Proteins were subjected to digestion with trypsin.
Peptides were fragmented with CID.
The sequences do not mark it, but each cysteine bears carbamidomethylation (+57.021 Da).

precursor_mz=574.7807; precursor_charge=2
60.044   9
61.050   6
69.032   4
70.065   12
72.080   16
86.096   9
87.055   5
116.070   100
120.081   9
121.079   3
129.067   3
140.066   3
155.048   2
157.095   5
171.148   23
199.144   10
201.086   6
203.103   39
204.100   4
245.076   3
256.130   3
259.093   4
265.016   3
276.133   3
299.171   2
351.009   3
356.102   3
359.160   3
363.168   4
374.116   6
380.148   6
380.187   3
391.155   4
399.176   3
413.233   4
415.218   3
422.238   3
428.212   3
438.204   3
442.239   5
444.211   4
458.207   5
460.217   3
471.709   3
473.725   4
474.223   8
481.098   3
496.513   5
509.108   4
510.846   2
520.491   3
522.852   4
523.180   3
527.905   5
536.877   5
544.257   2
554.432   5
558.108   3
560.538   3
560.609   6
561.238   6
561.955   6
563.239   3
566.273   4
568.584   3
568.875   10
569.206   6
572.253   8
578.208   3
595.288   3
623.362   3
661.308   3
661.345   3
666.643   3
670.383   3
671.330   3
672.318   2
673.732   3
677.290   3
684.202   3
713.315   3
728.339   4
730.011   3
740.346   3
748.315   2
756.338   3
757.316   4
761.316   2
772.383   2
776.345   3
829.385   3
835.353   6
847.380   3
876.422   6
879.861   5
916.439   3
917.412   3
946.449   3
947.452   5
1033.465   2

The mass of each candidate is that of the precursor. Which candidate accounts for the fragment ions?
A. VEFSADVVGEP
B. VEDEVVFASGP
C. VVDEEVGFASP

VVDEEVGFASP, option C.

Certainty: 98%
Fragment annotation: imm(S) (60.04), imm(P) (70.07), imm(V) (72.08), y1+ (116.07), imm(F) (120.08), VG internal (157.10), a2+ (171.15), b2+ (199.14), y2+ (203.10), DE internal (245.08), y3-H2O+ (256.13), EE internal (259.09), GFA internal (276.13), GFAS internal (363.17), DEE internal (374.12), y5-H2O+ (460.22), a5+ (544.26), parent-NH3++ (566.27), b5+ (572.25), b6+ (671.33), b7+ (728.34), b9+ (946.45), b10+ (1033.47)